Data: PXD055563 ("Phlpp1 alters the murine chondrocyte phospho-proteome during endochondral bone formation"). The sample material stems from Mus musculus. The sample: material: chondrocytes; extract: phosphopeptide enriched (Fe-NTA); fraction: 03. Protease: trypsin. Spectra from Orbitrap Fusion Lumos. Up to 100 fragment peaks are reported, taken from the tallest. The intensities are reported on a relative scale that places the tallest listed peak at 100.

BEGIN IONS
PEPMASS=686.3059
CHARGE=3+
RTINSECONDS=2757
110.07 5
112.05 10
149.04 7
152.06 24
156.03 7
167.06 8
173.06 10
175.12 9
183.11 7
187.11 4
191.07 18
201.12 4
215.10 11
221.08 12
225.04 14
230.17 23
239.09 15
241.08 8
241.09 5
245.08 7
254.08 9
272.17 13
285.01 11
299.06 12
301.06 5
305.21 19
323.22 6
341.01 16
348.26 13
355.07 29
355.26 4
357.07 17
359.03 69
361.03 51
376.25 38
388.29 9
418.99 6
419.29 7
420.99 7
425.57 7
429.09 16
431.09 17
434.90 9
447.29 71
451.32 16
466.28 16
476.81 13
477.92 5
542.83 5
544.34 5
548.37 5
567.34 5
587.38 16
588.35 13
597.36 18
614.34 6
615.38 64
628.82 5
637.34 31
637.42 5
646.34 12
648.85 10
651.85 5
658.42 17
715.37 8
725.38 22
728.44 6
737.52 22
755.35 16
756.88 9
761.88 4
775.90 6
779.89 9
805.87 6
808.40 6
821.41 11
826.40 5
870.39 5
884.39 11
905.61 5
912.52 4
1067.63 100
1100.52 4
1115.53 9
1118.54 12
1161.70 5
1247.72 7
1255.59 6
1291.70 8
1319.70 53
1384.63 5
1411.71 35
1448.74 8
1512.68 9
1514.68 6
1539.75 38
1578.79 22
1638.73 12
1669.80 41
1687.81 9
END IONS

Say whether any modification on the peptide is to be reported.
Yes (a TMTpro tag on the N-terminus, a TMTpro tag on K1, carbamidomethylation on C6 and phosphorylation on S7).

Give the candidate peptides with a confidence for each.
1. (tmtpro)-K(tmtpro)GTGDC(cam)S(ph)DEEVDG: 0.99

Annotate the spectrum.
191.07 -> y2+ | 737.52 -> b1+ | 476.81 -> b4++ | 1067.63 -> b5+ | 614.34 -> b6++ | 755.35 -> b8++ | 1638.73 -> b9+ | 884.39 -> b10++ | 173.06 -> y2-H2O+ | 648.85 -> b7-H3PO4++ | 1411.71 -> b8-H3PO4+ | 1669.80 -> b10-H3PO4+ | 305.21 -> cleaved tag